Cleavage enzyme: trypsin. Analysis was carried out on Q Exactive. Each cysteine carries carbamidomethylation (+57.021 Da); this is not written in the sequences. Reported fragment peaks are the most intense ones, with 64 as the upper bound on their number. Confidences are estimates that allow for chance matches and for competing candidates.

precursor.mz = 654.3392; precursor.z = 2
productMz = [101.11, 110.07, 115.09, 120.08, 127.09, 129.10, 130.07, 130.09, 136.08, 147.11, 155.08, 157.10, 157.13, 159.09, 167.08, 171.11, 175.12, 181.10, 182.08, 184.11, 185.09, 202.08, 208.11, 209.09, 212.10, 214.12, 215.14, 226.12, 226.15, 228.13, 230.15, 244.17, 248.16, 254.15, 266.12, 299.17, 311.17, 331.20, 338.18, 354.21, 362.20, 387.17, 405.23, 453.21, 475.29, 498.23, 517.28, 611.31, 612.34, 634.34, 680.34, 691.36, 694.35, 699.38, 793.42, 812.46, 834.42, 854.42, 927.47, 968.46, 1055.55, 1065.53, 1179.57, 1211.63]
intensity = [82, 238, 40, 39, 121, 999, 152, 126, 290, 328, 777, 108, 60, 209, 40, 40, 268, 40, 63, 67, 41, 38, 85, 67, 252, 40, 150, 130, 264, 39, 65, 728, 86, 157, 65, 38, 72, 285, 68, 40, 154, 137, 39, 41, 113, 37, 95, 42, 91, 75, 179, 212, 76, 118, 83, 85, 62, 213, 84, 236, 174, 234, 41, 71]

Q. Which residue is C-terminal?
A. K (lysine).

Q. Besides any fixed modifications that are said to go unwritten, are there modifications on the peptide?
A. None.

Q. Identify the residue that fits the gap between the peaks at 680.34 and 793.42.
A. Gap 113.08: leucine or isoleucine (L/I), residue mass 113.08.

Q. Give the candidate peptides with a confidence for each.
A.
1. KNSNAIYWSPK - 99%

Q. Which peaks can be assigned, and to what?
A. {"101.11": "a1+", "129.10": "y1-H2O+", "130.09": "y1-NH3+", "136.08": "imm(Y)", "147.11": "y1+", "159.09": "imm(W)", "226.12": "b2-NH3+", "226.15": "y2-H2O+", "244.17": "y2+", "299.17": "internal NAI", "331.20": "y3+", "387.17": "internal NSNA", "498.23": "b5-NH3+", "517.28": "y4+", "611.31": "b6-NH3+", "680.34": "y5+", "793.42": "y6+", "1179.57": "y10+"}

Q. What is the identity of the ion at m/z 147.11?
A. That peak, m/z 147.11, is y1+: the last residue (K), charge 1+.

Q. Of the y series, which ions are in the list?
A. y1, y2, y3, y4, y5, y6 and y10.

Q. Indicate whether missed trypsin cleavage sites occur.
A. 1, namely after K1.

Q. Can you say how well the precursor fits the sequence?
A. Computed m/z 654.3408, giving -2.4 ppm error.